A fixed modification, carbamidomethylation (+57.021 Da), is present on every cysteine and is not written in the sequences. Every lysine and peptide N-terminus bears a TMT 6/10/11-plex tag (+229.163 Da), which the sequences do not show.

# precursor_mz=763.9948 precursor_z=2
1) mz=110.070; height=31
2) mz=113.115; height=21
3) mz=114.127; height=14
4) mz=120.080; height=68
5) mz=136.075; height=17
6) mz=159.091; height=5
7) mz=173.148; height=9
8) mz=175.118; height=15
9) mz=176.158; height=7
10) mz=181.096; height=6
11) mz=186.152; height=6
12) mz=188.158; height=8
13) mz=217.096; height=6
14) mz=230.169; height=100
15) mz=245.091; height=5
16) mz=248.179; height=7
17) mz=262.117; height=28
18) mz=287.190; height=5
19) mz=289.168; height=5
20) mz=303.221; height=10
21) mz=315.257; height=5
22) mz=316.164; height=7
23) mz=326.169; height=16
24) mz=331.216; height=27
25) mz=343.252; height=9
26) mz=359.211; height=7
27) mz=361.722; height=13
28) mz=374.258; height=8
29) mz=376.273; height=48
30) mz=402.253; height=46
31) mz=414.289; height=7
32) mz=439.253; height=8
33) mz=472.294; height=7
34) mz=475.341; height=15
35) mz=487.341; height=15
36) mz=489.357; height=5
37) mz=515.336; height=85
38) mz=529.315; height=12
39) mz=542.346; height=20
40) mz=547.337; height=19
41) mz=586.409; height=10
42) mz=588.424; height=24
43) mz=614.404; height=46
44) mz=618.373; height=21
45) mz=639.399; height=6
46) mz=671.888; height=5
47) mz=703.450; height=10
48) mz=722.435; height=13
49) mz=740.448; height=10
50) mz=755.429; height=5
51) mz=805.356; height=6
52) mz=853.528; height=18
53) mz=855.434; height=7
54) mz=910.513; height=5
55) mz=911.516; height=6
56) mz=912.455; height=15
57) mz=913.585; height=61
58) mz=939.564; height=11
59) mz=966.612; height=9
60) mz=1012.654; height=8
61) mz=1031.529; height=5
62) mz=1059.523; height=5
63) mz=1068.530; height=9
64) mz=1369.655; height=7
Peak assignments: y1 at 376.273; y2 at 489.357; y3 at 588.424; y4 at 703.450; y6 at 913.585; b2 at 414.289; b4 at 614.404; b7 at 939.564; a4 at 586.409; tag ion at 230.169
Match: ALISPLDVIK (prob. 0.98)
Share of listed intensity explained: 30%
Bond coverage: 6 of 9
Measured neutral mass: 1525.975 Da
Order not fixed by the main ion series: A1-L2, I3-S4, P5-L6

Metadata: For digestion, trypsin was used. The fragments were produced by HCD.